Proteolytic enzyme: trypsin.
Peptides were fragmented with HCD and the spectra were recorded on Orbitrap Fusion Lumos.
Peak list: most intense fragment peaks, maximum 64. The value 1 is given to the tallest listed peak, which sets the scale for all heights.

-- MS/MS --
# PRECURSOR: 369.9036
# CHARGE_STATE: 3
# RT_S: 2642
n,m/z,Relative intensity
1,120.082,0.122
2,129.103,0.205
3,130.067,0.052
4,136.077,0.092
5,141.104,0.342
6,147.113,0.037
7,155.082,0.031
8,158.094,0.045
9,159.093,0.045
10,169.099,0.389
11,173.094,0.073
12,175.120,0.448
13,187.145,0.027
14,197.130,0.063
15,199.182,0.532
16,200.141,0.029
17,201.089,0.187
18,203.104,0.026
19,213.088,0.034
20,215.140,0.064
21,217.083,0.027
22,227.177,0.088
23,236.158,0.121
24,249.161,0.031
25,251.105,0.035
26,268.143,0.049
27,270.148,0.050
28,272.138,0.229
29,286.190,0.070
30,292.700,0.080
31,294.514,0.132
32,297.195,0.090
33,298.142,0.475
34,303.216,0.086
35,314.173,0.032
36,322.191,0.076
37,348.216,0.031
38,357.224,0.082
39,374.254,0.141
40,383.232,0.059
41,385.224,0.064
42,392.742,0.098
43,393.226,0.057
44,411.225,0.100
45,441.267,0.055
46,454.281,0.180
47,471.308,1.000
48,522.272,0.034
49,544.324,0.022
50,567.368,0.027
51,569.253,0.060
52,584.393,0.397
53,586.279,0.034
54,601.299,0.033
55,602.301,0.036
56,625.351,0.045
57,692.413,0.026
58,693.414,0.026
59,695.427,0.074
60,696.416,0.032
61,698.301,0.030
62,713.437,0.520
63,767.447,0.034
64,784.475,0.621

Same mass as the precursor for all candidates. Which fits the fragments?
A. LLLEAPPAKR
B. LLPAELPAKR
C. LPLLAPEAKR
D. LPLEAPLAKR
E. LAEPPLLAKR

B, that is, LLPAELPAKR. b and y ions matched: 7 for A, 13 for B, 5 for C, 7 for D and 5 for E.

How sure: 0.99
Peaks accounted for: y1 at 175.120; y2 at 303.216; y3 at 374.254; y4 at 471.308; y4(2+) at 236.158; y5 at 584.393; y5(2+) at 292.700; y6 at 713.437; y6(2+) at 357.224; y7 at 784.475; y7(2+) at 392.742; y8(2+) at 441.267; y8(3+) at 294.514; b2 at 227.177; y1-NH3 at 158.094; y2-NH3 at 286.190; y4-NH3 at 454.281; y5-NH3 at 567.368; y6-H2O at 695.427; y6-NH3 at 696.416; y6-H2O(2+) at 348.216; y7-NH3 at 767.447; a2 at 199.182; int. PA-CO at 141.104; int. PA at 169.099; int. AE-CO at 173.094; int. AK at 200.141; int. AE at 201.089; int. PAK at 297.195; int. PAE at 298.142; int. AEL at 314.173; int. LPAE at 411.225